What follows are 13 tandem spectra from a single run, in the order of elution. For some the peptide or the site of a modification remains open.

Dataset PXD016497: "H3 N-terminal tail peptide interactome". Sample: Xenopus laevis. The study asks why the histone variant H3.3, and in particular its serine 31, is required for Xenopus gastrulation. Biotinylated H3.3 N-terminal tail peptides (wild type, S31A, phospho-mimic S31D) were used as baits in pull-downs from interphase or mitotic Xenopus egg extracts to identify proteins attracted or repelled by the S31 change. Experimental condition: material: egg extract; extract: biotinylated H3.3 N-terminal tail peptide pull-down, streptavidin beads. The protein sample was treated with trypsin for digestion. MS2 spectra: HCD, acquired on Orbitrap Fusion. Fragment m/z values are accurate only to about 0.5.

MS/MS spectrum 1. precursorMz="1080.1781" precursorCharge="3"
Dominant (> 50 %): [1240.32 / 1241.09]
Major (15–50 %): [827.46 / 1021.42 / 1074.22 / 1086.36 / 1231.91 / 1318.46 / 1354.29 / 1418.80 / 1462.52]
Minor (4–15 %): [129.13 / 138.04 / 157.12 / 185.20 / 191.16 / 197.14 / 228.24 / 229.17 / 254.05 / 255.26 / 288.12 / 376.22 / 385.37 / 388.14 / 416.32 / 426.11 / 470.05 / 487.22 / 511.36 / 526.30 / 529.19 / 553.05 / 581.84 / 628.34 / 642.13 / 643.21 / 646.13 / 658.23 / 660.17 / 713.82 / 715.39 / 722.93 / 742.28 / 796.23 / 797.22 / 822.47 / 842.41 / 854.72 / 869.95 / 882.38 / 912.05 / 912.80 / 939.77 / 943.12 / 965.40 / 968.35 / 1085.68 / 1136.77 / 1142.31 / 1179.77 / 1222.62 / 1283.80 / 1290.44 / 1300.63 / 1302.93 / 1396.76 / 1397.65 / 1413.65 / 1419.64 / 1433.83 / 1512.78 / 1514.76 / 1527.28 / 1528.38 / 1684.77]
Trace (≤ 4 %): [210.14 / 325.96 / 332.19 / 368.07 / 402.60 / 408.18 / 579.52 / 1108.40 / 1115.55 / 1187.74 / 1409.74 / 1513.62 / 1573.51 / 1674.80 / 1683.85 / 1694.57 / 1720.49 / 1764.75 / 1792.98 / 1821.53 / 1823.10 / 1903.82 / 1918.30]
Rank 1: AIMSEAGVPVIEGYHGDDQSDQHLKEQ[Deamidated]AGR
Assignment confidence: 0.70
Could also be: AIMSEAGVPVIEGYHGDDQSDQ[Deamidated]HLKEQAGR, probability 0.10; AIMSEAGVPVIEGYHGDDQ[Deamidated]SDQHLKEQAGR, probability 0.05
The peaks do not settle the modification site.
Peak annotations, assuming the first: 157.12 a2 or y1-H2O; 185.20 b2; 288.12 a3; 660.17 b7; 827.46 y22 3+; 1021.42 y18 2+; 1074.22 parent-H2O 3+; 1085.68 y19 2+; 1142.31 y20 2+ or b22-NH3 2+; 1179.77 b12-H2O; 1231.91 y22-H2O 2+; 1240.32 y22 2+; 1290.44 y23 2+; 1318.46 y24 2+; 1354.29 y25 2+; 1397.65 y12; 1418.80 y26 2+; 1462.52 y27 2+; 1512.78 y13; 1513.62 y13 isotope; 1684.77 y15

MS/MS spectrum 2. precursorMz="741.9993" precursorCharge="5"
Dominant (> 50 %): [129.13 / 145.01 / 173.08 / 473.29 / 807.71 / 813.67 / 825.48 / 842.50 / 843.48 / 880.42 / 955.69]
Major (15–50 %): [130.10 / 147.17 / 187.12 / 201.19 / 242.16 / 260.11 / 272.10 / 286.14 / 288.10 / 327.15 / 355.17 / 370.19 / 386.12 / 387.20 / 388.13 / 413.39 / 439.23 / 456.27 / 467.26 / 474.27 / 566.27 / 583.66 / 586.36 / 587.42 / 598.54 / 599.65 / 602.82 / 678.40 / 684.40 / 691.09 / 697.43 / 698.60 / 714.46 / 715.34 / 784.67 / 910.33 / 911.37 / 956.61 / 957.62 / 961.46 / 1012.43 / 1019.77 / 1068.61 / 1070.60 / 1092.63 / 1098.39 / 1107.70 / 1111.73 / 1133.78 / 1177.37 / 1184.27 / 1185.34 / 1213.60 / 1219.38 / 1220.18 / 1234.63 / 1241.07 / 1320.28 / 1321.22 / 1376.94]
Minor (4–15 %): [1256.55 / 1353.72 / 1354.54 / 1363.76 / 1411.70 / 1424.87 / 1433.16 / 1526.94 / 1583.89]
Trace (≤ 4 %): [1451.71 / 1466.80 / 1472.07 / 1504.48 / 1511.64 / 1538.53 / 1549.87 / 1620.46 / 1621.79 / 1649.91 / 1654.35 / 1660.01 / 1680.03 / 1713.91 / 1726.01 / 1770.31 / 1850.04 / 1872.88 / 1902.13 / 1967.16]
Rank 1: TAVSNKPAQGIGKKPATVGN[Deamidated]GEDESAELIQQINVLK
Assignment confidence: 0.75
Could also be: TAVSN[Deamidated]KPAQGIGKKPATVGNGEDESAELIQQINVLK, probability 0.10
The peaks do not settle the modification site.
Peak annotations, assuming the first: 129.13 y1-H2O; 145.01 a2; 147.17 y1; 173.08 b2; 242.16 y2-H2O; 260.11 y2; 272.10 b3; 456.27 y4-NH3 or b5-NH3; 473.29 y4; 474.27 y4 isotope; 583.66 b18 3+; 586.36 y5; 599.65 y10 2+; 602.82 b19 3+; 678.40 y12 2+; 691.09 b14 2+; 697.43 y6-NH3; 714.46 y6; 784.67 b24 3+; 813.67 b25 3+; 825.48 b17 2+ or y7-NH3; 842.50 y7; 843.48 y7 isotope; 955.69 y8 or b29 3+; 961.46 b20 2+; 1068.61 y9; 1070.60 y20-H2O 2+; 1111.73 b23 2+; 1234.63 b13-H2O; 1320.28 y25 2+; 1363.76 b14-NH3; 1376.94 y26 2+; 1433.16 b29 2+; 1466.80 y13-H2O; 1649.91 b17

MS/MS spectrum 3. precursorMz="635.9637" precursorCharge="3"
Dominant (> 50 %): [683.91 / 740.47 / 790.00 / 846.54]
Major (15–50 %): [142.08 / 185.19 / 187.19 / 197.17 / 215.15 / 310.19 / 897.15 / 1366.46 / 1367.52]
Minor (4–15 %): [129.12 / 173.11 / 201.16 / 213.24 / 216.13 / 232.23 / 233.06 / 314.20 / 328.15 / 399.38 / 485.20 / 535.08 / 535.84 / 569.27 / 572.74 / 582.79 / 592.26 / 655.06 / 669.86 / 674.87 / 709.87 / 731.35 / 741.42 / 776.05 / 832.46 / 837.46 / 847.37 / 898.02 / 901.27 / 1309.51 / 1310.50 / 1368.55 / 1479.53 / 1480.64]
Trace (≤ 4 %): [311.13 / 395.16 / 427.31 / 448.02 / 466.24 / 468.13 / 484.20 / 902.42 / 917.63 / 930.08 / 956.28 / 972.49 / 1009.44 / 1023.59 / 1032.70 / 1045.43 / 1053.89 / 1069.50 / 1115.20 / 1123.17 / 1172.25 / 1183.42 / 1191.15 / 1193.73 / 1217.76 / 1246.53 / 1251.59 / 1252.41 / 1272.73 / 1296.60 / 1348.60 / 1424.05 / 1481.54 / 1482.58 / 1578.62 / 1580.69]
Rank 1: ITLVIGGCHGGES[Dehydrated]FAM[Oxidation]CGR
Assignment confidence: 0.60
Could also be: ITLVIGGCHGGE[Dehydrated]SFAM[Oxidation]CGR, probability 0.05
The peaks do not settle the modification site.
Peak annotations, assuming the first: 187.19 a2; 197.17 b2-H2O; 215.15 b2; 232.23 y2; 310.19 b3-H2O; 328.15 b3; 427.31 b4; 448.02 b9 2+; 655.06 y13 2+; 674.87 y14-H2O 2+; 683.91 y14 2+; 731.35 y15-H2O 2+; 740.47 y15 2+; 790.00 y16 2+; 837.46 y17-H2O 2+; 846.54 y17 2+; 897.15 y18 2+; 1252.41 y12; 1309.51 y13; 1310.50 y13 isotope; 1366.46 y14; 1367.52 y14 isotope; 1479.53 y15; 1578.62 y16

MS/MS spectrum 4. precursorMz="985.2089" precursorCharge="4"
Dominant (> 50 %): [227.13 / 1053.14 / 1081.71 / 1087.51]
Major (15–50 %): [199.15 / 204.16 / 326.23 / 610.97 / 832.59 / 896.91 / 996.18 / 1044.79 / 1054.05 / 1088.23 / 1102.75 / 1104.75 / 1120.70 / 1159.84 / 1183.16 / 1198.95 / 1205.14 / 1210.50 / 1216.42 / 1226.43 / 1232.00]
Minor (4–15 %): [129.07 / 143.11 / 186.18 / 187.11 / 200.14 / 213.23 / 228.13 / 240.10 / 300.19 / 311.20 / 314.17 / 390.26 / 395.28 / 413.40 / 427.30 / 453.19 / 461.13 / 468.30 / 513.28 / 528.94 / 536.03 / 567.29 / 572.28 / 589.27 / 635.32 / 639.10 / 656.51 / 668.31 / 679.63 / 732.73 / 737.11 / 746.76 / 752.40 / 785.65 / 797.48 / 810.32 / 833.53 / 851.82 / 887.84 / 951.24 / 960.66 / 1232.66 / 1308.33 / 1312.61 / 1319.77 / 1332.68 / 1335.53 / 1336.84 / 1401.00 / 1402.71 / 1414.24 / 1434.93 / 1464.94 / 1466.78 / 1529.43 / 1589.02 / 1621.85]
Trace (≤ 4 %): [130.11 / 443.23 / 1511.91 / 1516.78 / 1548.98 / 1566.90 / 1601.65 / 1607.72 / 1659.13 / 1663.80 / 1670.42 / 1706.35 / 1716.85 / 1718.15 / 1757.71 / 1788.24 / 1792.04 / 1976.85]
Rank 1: LLVSMC[Dioxidation]QGNRDENQNVNAQQAEQDAQRLYQAGEGK
Assignment confidence: 0.70
Could also be: LLVSM[Dioxidation]CQGNRDENQNVNAQQAEQDAQRLYQAGEGK, probability 0.15
The peaks do not settle the modification site.
Source protein: Annexin (anxa7.L, Q6DCF9)
Peak annotations, assuming the first: 129.07 y1-H2O; 186.18 y2-H2O; 187.11 y2-NH3; 199.15 a2; 204.16 y2; 227.13 b2; 326.23 b3; 390.26 y4; 395.28 b4-H2O; 413.40 b4; 443.23 y5-H2O; 461.13 y5; 572.28 y6-NH3; 589.27 y6; 610.97 y11 2+; 668.31 y12 2+; 732.73 y13 2+; 746.76 b13 2+; 752.40 y7; 832.59 y15 2+; 960.66 y17 2+; 996.18 y18 2+; 1044.79 y28 3+; 1053.14 y19 2+; 1087.51 y29 3+; 1102.75 y20 2+; 1159.84 y21 2+; 1205.14 y32 3+; 1335.53 y12; 1402.71 y25 2+; 1663.80 y15; 1716.85 b15-H2O

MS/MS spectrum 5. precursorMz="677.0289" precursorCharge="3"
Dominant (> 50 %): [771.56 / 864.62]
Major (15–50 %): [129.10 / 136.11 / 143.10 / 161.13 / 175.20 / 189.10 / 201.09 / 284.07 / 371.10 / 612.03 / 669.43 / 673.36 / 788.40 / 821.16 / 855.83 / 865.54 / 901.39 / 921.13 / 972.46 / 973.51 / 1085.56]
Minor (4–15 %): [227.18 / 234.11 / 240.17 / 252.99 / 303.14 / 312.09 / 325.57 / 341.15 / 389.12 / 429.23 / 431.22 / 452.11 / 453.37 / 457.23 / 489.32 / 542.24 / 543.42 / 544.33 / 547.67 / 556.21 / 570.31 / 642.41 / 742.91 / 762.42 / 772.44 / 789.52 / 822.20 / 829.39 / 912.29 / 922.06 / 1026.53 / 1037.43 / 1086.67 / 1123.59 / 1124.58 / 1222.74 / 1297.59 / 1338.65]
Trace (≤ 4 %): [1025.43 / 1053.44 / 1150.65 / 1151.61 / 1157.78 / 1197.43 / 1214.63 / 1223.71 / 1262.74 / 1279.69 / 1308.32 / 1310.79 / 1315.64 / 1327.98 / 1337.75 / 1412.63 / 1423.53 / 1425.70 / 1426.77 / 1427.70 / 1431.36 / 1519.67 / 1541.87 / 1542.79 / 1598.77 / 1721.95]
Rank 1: STLSVGFDHLALDEIKQR
Assignment confidence: 0.99
Could also be: -
Calculated mass: 2028.0640 Da
Peak annotations: 161.13 a2; 175.20 y1; 189.10 b2; 284.07 b3-H2O; 303.14 y2; 371.10 b4-H2O; 389.12 b4; 431.22 y3; 544.33 y4; 547.67 y14 3+; 612.03 y10 2+; 669.43 y11 2+; 673.36 y5; 742.91 y12 2+; 762.42 y13-H2O 2+; 771.56 y13 2+; 788.40 y6; 789.52 y6 isotope; 821.16 y14 2+; 864.62 y15 2+; 901.39 y7; 921.13 y16 2+; 972.46 y8; 973.51 y8 isotope; 1085.56 y9; 1086.67 y9 isotope; 1222.74 y10; 1223.71 y10 isotope; 1337.75 y11; 1338.65 b13-H2O; 1541.87 y13; 1542.79 y13 isotope; 1598.77 b15

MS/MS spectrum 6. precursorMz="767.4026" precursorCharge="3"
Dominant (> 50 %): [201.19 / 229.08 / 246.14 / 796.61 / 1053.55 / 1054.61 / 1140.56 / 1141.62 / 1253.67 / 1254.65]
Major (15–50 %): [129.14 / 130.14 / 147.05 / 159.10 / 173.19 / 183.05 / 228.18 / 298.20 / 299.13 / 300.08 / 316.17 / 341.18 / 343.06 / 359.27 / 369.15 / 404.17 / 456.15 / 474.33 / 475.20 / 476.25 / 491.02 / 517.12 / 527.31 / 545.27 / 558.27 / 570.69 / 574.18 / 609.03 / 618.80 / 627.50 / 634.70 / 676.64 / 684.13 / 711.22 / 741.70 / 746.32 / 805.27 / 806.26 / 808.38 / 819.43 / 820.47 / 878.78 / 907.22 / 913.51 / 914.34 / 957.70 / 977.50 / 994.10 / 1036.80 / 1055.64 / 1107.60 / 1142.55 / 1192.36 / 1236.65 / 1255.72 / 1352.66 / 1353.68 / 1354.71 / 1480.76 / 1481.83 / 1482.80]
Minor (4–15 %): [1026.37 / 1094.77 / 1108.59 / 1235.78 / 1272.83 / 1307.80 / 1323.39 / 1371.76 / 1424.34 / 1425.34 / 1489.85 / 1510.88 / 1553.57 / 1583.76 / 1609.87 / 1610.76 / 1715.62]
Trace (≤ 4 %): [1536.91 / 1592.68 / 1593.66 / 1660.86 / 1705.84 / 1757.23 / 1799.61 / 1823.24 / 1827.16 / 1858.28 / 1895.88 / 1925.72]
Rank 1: LDSASAFQGAVISPHYD[Dehydrated]SLLVK
Assignment confidence: 0.45
Could also be: LDSASAFQGAVISPHYDS[Dehydrated]LLVK, probability 0.40
The peaks do not settle the modification site.
Peak annotations, assuming the first: 129.14 y1-H2O; 147.05 y1; 201.19 a2; 228.18 y2-H2O; 229.08 b2; 246.14 y2; 316.17 b3; 341.18 y3-H2O; 359.27 y3; 369.15 b4-H2O; 456.15 b5-H2O; 474.33 b5; 475.20 y13 3+ or b10 2+; 527.31 y9 2+ or b6-H2O; 545.27 b6; 570.69 y10 2+; 618.80 y11-NH3 2+ or y11-H2O 2+; 627.50 y11 2+; 676.64 y12 2+; 741.70 b15 2+; 805.27 y15 2+; 819.43 y7; 878.78 y16 2+; 914.34 y17 2+; 957.70 y18 2+; 1036.80 y20 2+; 1053.55 y9; 1140.56 y10; 1236.65 y11-NH3; 1253.67 y11; 1254.65 y11 isotope; 1352.66 y12; 1353.68 y12 isotope; 1480.76 y14; 1481.83 b15; 1482.80 b15 isotope

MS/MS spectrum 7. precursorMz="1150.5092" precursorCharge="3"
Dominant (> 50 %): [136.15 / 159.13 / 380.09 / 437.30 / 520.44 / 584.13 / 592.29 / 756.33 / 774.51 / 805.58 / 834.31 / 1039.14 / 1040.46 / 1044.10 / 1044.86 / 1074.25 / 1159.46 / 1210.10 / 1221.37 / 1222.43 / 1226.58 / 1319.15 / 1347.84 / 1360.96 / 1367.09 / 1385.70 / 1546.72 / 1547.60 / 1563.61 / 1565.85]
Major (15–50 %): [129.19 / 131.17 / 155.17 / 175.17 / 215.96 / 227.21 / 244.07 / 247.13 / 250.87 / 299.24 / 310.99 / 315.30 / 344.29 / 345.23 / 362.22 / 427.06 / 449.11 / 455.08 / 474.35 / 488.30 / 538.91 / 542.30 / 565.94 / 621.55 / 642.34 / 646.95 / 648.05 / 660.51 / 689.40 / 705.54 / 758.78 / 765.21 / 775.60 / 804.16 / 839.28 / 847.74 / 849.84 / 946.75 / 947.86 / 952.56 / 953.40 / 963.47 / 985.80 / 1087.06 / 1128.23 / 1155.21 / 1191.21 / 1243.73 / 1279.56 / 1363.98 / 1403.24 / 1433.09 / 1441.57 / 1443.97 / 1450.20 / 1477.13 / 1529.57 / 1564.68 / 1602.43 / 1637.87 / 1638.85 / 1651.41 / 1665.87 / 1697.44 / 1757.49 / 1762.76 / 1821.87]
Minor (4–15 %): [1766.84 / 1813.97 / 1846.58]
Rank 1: YFYVHEISGESQWEFPEVEEEEGGAASQSK selected as M+1
Assignment confidence: 0.95
Could also be: -
Calculated mass: 3447.5055 Da
Source protein: WW domain-containing protein (fnbp4.L, A0A974D1I9)
Peak annotations: 136.15 immonium Y; 159.13 immonium W; 215.96 y2-H2O; 310.99 b2; 344.29 y3-H2O or y8-H2O 2+; 362.22 y3; 449.11 y4; 520.44 b8 2+ or y5; 648.05 y7; 834.31 y9; 839.28 b6; 847.74 y16 2+; 963.47 y10; 1221.37 y12; 1243.73 b20 2+; 1546.72 y15; 1547.60 y15 isotope; 1651.41 b29 2+

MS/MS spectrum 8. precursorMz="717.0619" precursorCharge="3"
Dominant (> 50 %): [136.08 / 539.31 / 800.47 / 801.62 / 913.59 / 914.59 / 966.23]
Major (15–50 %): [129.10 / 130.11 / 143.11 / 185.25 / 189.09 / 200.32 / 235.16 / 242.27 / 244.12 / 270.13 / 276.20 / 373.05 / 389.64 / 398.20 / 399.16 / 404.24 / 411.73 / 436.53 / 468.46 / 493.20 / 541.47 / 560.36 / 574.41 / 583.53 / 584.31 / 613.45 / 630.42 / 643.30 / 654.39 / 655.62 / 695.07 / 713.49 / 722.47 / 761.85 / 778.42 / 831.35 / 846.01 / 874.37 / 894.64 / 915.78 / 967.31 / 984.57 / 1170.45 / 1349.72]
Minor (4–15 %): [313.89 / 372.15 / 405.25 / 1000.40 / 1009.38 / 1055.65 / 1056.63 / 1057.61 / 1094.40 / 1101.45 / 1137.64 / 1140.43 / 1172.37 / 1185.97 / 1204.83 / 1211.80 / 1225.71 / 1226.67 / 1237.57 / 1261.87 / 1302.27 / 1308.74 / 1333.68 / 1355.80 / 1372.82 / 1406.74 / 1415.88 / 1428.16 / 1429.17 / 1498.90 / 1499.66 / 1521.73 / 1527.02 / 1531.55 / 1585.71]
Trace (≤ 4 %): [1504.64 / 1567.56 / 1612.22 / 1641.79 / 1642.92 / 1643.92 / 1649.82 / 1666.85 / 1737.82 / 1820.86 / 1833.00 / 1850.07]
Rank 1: STPREFLC[Dioxidation]QAALGLILKEK
Assignment confidence: 0.90
Could also be: -
Calculated mass: 2148.1613 Da
Source protein: Methylcrotonoyl-CoA carboxylase subunit alpha, mitochondrial (mccc1.S, Q6GMB7)
Peak annotations: 129.10 y1-H2O; 189.09 b2; 276.20 y2; 372.15 y6 2+; 404.24 y3; 493.20 y9 2+; 574.41 b10-H2O 2+; 583.53 b10 2+; 630.42 y5; 654.39 y17 3+; 695.07 b13-H2O 2+; 800.47 y7; 801.62 y7 isotope; 831.35 b7; 913.59 y8; 984.57 y9; 1055.65 y10; 1094.40 b9; 1349.72 b12; 1406.74 b13

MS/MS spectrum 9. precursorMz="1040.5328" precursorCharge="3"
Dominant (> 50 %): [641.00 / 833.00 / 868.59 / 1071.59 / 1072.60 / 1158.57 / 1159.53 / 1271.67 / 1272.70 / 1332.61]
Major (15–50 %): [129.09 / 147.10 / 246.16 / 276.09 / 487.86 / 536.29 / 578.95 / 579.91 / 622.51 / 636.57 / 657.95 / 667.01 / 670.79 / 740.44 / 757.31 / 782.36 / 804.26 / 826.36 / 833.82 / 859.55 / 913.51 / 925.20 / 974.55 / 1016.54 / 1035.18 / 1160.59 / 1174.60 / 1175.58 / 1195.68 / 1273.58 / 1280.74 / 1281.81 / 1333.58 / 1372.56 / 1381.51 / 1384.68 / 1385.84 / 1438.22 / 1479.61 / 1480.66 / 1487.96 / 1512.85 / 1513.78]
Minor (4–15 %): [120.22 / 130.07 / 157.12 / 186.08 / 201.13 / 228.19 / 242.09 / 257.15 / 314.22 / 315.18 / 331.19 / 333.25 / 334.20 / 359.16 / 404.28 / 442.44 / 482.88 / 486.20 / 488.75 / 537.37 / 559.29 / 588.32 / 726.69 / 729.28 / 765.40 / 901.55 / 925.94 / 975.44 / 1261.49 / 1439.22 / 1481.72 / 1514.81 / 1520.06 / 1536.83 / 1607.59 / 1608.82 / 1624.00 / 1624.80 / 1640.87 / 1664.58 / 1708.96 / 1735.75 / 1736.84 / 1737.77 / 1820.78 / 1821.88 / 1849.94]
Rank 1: no reliable match

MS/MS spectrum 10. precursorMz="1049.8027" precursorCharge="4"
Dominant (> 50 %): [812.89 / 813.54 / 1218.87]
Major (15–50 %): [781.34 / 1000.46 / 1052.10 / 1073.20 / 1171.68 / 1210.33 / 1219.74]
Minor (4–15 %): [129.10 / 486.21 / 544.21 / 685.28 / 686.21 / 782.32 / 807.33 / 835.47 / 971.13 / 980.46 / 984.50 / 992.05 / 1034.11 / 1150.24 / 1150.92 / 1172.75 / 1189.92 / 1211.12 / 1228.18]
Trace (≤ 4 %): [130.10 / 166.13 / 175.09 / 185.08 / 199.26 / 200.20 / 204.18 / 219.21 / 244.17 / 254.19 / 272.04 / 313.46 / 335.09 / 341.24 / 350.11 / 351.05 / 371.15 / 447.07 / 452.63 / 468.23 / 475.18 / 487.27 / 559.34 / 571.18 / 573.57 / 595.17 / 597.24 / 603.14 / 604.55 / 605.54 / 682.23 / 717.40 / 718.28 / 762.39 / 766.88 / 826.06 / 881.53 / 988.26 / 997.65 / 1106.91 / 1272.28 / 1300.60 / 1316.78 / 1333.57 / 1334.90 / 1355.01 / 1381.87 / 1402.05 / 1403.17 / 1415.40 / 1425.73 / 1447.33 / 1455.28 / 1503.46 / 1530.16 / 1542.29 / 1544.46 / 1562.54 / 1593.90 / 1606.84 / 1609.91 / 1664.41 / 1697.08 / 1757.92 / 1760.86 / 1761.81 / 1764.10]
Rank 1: not identified

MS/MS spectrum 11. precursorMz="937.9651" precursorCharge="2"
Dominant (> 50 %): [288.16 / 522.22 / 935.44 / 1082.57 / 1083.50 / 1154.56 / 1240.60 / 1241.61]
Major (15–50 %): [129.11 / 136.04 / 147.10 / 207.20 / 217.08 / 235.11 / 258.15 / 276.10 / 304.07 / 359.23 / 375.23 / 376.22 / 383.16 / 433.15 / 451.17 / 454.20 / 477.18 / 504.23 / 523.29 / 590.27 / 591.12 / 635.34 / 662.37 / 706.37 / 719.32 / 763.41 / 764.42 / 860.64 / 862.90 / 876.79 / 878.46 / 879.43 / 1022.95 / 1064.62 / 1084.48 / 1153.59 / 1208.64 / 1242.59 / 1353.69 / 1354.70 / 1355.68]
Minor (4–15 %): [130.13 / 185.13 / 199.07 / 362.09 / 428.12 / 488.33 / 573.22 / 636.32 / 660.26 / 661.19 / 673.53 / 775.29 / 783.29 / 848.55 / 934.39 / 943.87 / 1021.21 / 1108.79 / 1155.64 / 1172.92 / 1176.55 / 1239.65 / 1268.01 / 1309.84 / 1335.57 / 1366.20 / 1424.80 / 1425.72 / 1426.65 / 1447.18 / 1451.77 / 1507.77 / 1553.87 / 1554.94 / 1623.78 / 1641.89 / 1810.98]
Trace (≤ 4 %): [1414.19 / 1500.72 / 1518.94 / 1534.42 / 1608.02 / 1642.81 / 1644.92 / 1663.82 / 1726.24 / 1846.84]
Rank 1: no peptide assigned

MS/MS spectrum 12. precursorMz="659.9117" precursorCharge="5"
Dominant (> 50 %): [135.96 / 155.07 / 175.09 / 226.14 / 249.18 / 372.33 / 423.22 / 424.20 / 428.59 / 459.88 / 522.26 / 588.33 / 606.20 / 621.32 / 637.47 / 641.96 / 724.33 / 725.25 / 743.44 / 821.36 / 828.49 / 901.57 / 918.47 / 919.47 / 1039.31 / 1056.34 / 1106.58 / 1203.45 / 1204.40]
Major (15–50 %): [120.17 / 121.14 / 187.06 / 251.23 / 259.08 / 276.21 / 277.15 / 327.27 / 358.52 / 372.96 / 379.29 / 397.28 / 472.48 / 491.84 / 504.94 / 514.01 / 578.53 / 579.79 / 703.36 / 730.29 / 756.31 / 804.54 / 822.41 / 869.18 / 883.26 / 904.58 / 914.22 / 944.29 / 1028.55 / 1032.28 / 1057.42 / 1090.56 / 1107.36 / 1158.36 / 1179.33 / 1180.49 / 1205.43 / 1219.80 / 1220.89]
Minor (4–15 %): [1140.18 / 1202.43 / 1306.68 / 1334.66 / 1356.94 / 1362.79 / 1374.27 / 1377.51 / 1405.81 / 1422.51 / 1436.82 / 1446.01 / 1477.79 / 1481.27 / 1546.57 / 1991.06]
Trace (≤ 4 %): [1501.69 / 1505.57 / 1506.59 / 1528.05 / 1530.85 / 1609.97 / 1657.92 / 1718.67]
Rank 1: IYAEDPDNNFMPGAGPLLHLSTPPSDVFTR with an aluminium ion in place of three protons (+23.958 Da) (unlocalised)
Assignment confidence: 0.90
Could also be: -
Peak annotations: 120.17 immonium F; 135.96 immonium Y; 175.09 y1; 249.18 a2; 259.08 b2-H2O or y2-NH3; 276.21 y2; 277.15 b2; 423.22 y3; 459.88 y8 2+; 522.26 y4; 579.79 y16 3+; 637.47 y5; 724.33 y6; 821.36 y7; 822.41 y7 isotope; 869.18 y16 2+; 904.58 y17 2+; 914.22 b17 2+; 918.47 y8; 1039.31 b19 2+ or b9-NH3; 1056.34 b9; 1057.42 b9 isotope; 1106.58 y10; 1203.45 b10; 1204.40 b10 isotope; 1219.80 y11; 1220.89 y11 isotope; 1334.66 b11

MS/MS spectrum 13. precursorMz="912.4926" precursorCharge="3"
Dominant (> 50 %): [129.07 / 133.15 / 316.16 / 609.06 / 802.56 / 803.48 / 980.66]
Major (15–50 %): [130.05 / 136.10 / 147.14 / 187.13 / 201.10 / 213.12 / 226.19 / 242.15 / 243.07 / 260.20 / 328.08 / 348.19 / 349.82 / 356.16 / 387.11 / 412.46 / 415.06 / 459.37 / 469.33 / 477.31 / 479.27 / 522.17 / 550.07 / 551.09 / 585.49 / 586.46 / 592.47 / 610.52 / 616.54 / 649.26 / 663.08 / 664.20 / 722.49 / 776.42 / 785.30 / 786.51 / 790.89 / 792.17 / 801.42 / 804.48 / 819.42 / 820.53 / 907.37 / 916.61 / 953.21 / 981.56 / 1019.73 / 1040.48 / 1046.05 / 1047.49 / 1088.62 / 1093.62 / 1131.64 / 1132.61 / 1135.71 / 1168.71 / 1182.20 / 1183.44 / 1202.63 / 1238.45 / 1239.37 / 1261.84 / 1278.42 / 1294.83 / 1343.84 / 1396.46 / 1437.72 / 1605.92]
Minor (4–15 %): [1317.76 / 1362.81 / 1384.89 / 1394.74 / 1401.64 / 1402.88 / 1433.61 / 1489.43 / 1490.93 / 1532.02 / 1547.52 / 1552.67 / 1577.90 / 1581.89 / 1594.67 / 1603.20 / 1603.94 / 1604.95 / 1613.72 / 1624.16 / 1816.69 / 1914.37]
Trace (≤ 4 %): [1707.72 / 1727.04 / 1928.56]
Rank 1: ADEAYLIGKGLPPVQAYLNIPDIIK + an aluminium ion in place of three protons (+23.958 Da) (site open)
Assignment confidence: 0.90
Could also be: -
Source protein: Pyruvate carboxylase (LOC108715122, A0A1L8GCZ4)
Peak annotations: 129.07 y1-H2O; 136.10 immonium Y; 147.14 y1; 187.13 b2; 242.15 y2-H2O; 260.20 y2; 316.16 b3; 387.11 b4; 592.47 y10 2+; 722.49 y6; 776.42 b7; 819.42 y7-NH3; 980.66 y18 2+; 1093.62 y20 2+; 1131.64 b11; 1132.61 b11 isotope; 1182.20 b22 2+; 1552.67 b15; 1605.92 b16-H2O